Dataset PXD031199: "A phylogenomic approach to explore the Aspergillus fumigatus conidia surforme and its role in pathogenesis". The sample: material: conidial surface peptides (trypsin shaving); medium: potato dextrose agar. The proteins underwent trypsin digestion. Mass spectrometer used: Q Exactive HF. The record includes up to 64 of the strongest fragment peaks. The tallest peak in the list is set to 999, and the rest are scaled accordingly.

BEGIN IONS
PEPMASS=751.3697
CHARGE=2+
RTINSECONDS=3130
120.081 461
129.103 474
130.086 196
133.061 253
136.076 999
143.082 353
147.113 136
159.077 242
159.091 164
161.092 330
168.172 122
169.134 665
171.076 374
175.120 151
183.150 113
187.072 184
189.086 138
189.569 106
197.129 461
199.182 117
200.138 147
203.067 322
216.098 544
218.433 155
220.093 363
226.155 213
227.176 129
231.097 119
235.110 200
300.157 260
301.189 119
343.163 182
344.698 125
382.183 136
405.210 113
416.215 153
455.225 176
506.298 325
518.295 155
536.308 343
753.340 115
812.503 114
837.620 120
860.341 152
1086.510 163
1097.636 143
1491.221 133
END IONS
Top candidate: YAFPHDELLPVSN
Est. probability: 99%
PTMs: none; Elemental formula: C70H100N16O21; Bonds covered: 6 of 12; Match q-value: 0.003; Source protein: Probable mannosyl-oligosaccharide alpha-1,2-mannosidase 1B (mns1B, Q4WRZ5); Residues: 50-62; Precursor neutral mass: 1500.725 Da; Specificity: one end was not made by the enzyme
Identified fragments: 120.08 -> immonium F; 133.06 -> y1; 136.08 -> immonium Y; 203.07 -> y2-17; 220.09 -> y2; 235.11 -> b2; 382.18 -> b3; 416.22 -> y4; 860.34 -> b7; 1086.51 -> b9